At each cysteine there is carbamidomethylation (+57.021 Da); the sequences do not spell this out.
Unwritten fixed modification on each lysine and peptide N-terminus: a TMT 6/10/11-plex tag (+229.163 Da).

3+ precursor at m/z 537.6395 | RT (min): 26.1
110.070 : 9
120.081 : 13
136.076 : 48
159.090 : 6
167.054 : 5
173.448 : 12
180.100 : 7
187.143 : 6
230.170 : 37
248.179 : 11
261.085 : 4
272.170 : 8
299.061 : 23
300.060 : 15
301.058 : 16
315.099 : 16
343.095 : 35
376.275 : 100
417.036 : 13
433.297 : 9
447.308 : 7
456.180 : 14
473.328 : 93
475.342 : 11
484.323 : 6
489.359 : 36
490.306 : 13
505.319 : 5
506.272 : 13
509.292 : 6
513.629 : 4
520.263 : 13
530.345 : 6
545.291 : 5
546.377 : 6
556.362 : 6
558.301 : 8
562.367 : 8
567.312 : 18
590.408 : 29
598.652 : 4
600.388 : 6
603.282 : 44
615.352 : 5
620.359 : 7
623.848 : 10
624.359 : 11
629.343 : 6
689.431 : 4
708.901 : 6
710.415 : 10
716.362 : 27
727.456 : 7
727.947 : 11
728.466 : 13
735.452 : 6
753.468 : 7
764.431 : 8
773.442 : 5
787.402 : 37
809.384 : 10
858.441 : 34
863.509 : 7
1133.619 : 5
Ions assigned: 376.275 is y1 | 489.359 is y2 | 590.408 is y3 | 753.468 is y4 | 603.282 is b3 | 716.362 is b4 | 787.402 is b5 | 858.441 is b6 | 735.452 is y4-H2O | 136.076 is immonium Y | 230.170 is tag ion
Peptide: EEDIAAYTIK [99%]
Modifications: only the fixed ones
Monoisotopic mass: 1609.8969 Da
Precursor mass error: -0.1 ppm
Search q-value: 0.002

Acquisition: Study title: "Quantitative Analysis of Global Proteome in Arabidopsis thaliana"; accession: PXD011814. Derived from Arabidopsis thaliana. Sample details: material: seedling. Digestion of the proteins employed trypsin. Fragmentation by HCD; spectra measured on Q Exactive.